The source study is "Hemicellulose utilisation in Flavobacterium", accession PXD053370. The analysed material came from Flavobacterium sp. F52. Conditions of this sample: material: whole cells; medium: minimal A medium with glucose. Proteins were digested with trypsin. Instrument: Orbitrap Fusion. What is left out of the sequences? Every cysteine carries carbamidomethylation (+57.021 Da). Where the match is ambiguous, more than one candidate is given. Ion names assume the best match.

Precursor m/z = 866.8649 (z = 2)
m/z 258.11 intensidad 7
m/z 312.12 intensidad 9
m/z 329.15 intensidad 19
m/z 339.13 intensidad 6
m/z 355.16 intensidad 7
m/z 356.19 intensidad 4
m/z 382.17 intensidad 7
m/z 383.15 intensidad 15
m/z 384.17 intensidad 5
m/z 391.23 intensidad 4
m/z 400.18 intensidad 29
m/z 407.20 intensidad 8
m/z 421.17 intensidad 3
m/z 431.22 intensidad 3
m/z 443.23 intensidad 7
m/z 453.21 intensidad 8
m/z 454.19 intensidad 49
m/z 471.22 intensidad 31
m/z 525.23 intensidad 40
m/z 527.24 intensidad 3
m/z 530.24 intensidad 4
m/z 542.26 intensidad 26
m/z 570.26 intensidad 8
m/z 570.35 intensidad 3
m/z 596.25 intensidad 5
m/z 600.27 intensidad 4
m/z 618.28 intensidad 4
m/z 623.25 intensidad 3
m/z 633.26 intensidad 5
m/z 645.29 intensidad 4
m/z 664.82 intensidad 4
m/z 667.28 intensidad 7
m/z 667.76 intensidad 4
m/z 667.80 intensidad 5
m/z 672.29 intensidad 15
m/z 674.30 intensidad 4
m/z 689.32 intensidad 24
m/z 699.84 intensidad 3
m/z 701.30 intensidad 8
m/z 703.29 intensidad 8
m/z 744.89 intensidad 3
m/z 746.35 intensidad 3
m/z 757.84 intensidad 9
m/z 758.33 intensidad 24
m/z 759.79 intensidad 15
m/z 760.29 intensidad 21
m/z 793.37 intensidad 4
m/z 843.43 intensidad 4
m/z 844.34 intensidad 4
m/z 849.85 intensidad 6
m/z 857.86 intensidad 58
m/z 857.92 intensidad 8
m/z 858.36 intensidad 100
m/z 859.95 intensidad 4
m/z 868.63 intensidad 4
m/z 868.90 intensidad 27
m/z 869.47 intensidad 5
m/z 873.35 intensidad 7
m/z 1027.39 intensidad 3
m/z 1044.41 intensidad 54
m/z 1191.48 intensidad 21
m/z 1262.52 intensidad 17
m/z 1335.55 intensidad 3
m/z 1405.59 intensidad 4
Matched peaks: 858.36 parent-NH3²⁺, 857.86 parent-H2O²⁺, 1044.41 y9, 454.19 b5-NH3, 525.23 b6-NH3, 471.22 b5, 400.18 b4, 542.26 b6, 689.32 b7, 1191.48 y10, 329.15 b3, 1262.52 y11, 672.29 b7-NH3, 383.15 b4-NH3, 312.12 b3-NH3, 407.20 y3, 570.26 y4, 701.30 y5, 453.21 b5-H2O, 667.28 y12²⁺, 873.35 y7, 258.11 b2, 382.17 b4-H2O, 596.25 y10²⁺, 1027.39 y9-NH3, 623.25 y11-NH3²⁺, 746.35 b8
Rank 1: QEAAAAFGNDGMYMEK
ID confidence: almost certain
Alternatives: none found
Chemical formula: C73H109N19O26S2
Calculated mass: 1731.7233 Da
Mass error: -4.6 ppm
Explained intensity: 71%
Cleavages seen: 11 of 15
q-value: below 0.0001